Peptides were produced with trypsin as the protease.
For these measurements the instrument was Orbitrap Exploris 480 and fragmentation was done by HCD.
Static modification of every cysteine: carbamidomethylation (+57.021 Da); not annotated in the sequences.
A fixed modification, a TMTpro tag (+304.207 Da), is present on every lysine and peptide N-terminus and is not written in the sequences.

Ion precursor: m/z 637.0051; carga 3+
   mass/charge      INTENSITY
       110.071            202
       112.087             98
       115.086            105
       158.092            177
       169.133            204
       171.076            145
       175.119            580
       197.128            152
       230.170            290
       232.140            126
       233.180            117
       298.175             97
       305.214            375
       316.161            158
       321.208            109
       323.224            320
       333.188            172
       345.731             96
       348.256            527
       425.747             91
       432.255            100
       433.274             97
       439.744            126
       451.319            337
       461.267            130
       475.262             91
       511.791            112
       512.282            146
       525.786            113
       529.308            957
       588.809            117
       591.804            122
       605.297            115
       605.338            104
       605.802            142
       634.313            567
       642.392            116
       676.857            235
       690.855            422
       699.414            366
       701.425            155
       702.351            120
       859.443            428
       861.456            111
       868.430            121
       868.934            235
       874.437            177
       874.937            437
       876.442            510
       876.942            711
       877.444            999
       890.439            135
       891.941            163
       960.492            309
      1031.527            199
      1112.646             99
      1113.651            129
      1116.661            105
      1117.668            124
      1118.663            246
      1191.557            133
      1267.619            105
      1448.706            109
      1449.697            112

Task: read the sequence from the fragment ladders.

Charge 3+ and m/z 637.0051 put the neutral mass of the precursor at 1907.993 Da.

y series, read from the C-terminus, beginning at water plus a proton (19.018):
y1 175.119: +156.101 = R
y2 232.140: +57.021 = G
y3 333.188: +101.048 = T
y4 432.255: +99.067 = V
y5 529.308: +97.053 = P
y6 642.392: +113.084 = L/I
y7 699.414: +57.022 = G
y8 859.443: +160.029 = C(+57.02)
y9 960.492: +101.049 = T
y10 1031.527: +71.035 = A
y11 1191.557: +160.030 = C(+57.02)
y ion 1448.706: +257.149 = perhaps R + T (order unknown)
Last y -> MH+ (whole peptide): 460.29 = R with the terminal +304.21

The steps fix R{257.149}CATCGLPVTGR, where a mass stands for residues that they leave open. Mass does not tell L from I, so L stands for either.

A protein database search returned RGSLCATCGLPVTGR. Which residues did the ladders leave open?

257.149 Da is GSL, whose residues add up to 257.138.
Peptide mass: 1907.999 Da (calculated).

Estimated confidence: 0.99
Annotation: 112.087 imm(R-17) | 158.092 y1-17 | 169.133 internal-PV-28 | 175.119 y1 | 197.128 internal-PV | 232.140 y2 | 298.175 internal-PVT | 305.214 intact tag | 316.161 y3-17 | 333.188 y3 | 432.255 y4 | 439.744 b5^2 | 475.262 b6^2 | 512.282 y5-17 | 525.786 b7^2 | 529.308 y5 | 605.802 b8^2 | 634.313 b9^2 | 642.392 y6 | 690.855 b10^2 | 699.414 y7 | 701.425 b4-17 | 859.443 y8 | 861.456 b5-17 | 960.492 y9 | 1031.527 y10 | 1191.557 y11 | 1267.619 b9 | 1448.706 y14